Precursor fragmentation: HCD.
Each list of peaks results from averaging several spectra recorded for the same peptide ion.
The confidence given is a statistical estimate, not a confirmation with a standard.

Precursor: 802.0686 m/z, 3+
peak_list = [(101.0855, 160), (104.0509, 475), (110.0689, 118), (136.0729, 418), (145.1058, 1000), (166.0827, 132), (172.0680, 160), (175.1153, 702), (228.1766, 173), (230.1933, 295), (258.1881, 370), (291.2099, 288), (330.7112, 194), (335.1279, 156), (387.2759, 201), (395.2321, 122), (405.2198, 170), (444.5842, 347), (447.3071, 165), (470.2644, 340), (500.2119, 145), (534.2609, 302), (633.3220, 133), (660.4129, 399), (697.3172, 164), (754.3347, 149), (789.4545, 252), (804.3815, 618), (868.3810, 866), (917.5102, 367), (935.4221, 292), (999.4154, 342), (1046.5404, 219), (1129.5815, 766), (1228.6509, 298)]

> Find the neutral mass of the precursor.
The expression (m/z − 1.00728) × 3 evaluates to 2403.184 Da.

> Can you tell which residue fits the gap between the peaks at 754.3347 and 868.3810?
Between the peaks lies a gap of 114.0463, matching asparagine (N), for which the residue mass is 114.0429.

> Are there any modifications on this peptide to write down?
Yes. The peptide carries the following: an iTRAQ 4-plex tag on the N-terminus, oxidation on M2, oxidation on M10 and an iTRAQ 4-plex tag on K16.

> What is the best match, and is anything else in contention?
[+144.1021]-LM[+15.9949]EYGNMLVM[+15.9949]EQENVK[+144.1021]R
Est. probability: 98%

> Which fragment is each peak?
tag ion 145.11 | b6 868.38 | y8-CH4SO 1129.58 | y1 175.12 | b6-CH4SO 804.38 | Imm-M 104.05 | Imm-Y 136.07 | y4 660.41 | b1 258.19 | y6 917.51 | b7 999.42 | b3-CH4SO 470.26 | b3 534.26 | y9-CH4SO 1228.65 | a1 230.19 | b7-CH4SO 935.42 | y5 789.45 | y7 1046.54 | y4 2+ 330.71 | b2 405.22 | y2 447.31 | b4 697.32 | int GN 172.07 | int YGN 335.13 | b5 754.33 | b4-CH4SO 633.32 | y5 2+ 395.23

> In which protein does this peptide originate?
Ribulose bisphosphate carboxylase/oxygenase activase, chloroplastic (RCA, P10896), residues 393 to 409.